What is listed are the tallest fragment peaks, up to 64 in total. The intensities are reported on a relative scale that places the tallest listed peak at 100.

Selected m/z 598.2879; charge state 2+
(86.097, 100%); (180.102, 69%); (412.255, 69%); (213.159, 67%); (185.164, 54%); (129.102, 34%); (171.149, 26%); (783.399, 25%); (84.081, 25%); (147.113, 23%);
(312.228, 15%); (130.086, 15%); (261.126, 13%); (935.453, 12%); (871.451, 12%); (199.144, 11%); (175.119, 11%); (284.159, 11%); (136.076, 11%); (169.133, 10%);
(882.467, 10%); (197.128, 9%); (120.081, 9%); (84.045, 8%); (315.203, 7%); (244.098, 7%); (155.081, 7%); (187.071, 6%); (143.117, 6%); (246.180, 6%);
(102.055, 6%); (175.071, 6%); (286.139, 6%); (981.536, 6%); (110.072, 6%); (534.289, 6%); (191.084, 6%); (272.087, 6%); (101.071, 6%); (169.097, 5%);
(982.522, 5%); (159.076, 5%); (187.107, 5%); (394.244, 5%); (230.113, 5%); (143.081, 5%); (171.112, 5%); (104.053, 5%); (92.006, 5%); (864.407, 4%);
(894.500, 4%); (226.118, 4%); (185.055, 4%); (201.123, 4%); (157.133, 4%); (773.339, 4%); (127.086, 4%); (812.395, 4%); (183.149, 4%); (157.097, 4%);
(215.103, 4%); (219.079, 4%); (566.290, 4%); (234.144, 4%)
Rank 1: LM(ox)ADM(ox)ENLVK - 0.90
PTMs: oxidation on M2 and oxidation on M5; Formula: C49H86N12O18S2; Calculated mass: 1194.5624 Da; Precursor mass error: -1.0 ppm; Matched intensity: 32%; Bonds covered: 4 of 9; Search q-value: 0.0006; Protein match: Tim44-like domain-containing protein (PANT1444_LOCUS4196, A0A7S0HDP5); Observed mass: 1194.561 Da; Residues whose order the peaks leave open: L1-M2, D4-L8
Peak annotations:
y(1): 147.11
y(2): 246.18
y(7): 864.41
y(8): 935.45
b(2): 261.13
y(1)-H2O: 129.10
y(1)-NH3: 130.09
y(8)-CH4SO: 871.45
b(2)-CH4SO: 197.13
precursor-CH4SO++: 566.29
imm E-H2O: 84.05
imm K-NH3: 84.08
imm L/I: 86.10
imm E: 102.06
imm M: 104.05

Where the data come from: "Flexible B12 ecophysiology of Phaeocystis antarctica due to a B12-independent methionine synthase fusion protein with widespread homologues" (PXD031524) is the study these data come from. Taxon: Phaeocystis antarctica. Cleaved with trypsin. The mass spectrometer used for acquisition was Q Exactive.